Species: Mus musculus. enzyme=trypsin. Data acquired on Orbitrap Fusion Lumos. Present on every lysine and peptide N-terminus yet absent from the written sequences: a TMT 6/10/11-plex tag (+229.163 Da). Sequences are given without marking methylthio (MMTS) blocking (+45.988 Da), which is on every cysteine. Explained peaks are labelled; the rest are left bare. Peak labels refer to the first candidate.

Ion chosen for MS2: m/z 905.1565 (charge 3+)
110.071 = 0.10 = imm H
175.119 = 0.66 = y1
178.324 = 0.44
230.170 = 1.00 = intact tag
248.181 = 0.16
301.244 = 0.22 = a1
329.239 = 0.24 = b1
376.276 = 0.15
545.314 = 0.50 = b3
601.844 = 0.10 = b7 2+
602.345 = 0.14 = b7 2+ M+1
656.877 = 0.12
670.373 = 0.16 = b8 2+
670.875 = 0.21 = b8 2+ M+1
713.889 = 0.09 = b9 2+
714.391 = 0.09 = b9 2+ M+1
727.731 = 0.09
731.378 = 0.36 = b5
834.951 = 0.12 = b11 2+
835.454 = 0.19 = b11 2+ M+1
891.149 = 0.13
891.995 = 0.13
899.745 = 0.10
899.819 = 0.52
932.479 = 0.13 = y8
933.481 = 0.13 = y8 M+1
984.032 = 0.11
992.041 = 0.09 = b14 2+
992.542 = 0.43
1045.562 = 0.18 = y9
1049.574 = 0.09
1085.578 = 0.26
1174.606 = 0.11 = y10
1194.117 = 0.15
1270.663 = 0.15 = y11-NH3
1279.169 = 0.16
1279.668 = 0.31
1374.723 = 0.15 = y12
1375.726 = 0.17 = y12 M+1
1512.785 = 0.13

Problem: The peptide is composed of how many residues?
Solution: 20 amino acid residues.

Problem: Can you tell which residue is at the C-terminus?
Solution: Arginine (R).

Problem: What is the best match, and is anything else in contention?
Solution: VTDADNKHSLELSNLTVQDR, 99%

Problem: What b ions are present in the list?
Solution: b1, b3, b5, b7, b8, b9, b11 and b14.

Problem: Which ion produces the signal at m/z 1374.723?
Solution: m/z 1374.723 is identified as y12, representing the last 12 residues (SLELSNLTVQDR), charge 1+.

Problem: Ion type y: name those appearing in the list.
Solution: y1, y8, y9, y10 and y12.